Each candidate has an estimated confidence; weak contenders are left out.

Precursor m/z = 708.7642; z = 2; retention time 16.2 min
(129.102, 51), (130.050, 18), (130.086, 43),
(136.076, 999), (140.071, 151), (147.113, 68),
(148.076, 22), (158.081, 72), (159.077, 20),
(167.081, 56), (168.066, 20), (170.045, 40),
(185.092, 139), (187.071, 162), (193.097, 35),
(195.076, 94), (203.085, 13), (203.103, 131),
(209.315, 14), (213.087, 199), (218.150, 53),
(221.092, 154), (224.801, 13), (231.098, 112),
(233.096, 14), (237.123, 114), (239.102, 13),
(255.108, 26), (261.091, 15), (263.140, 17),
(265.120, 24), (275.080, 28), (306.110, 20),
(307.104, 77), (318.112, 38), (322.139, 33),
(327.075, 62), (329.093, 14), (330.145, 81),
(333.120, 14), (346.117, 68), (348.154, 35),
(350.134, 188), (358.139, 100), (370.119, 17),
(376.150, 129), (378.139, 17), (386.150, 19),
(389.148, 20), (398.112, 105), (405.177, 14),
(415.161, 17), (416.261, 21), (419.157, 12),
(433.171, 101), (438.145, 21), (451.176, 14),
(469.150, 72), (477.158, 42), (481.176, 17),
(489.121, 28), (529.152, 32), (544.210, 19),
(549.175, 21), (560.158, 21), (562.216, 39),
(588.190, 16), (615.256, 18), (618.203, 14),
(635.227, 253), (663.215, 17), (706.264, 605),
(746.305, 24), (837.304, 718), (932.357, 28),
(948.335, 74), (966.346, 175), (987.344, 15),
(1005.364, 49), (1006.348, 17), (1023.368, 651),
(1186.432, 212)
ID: ETYGEMAD(-h2o)C(cam)C(cam)AK (good, 90%)
PTMs: dehydration on D8, carbamidomethylation on C9 and carbamidomethylation on C10
Molecular formula: C56H85N15O22S3
Error: -1.2 ppm
Matched intensity: 76%
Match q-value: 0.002
Organism: Homo sapiens
Observed mass: 1415.514 Da
Order not shown by the fragments: E1-T2, D8-C10
Fragment annotation:
- y1, 147.113
- y2, 218.150
- y5, 635.227
- y6, 706.264
- y7, 837.304
- y7++, 419.157
- y8, 966.346
- y9, 1023.368
- y10, 1186.432
- b2, 231.098
- y1-H2O, 129.102
- y1-NH3, 130.086
- y5-NH3, 618.203
- y8-H2O, 948.335
- y9-H2O, 1005.364
- y9-NH3, 1006.348
- b2-H2O, 213.087
- b3-H2O, 376.150
- b4-H2O, 433.171
- b5-H2O, 562.216
- a2, 203.103
- internal GE-CO, 159.077
- internal GE, 187.071
- internal YG-CO, 193.097
- internal MA, 203.085
- internal YG, 221.092
- internal EM-CO, 233.096
- internal TY-CO, 237.123
- internal EM, 261.091
- internal TY, 265.120
- internal GEM, 318.112
- internal TYG, 322.139
- internal AD(-h2o)C(cam), 329.093
- internal YGE, 350.134
- internal GEMA, 389.148
- internal YGEM, 481.176
- internal AD(-h2o)C(cam)C(cam), 489.121
- imm Y, 136.076

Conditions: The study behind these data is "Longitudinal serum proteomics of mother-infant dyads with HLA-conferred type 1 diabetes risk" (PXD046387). Taxon: Homo sapiens. Proteins were cut into peptides with trypsin. Run on Q Exactive HF, fragmented with HCD.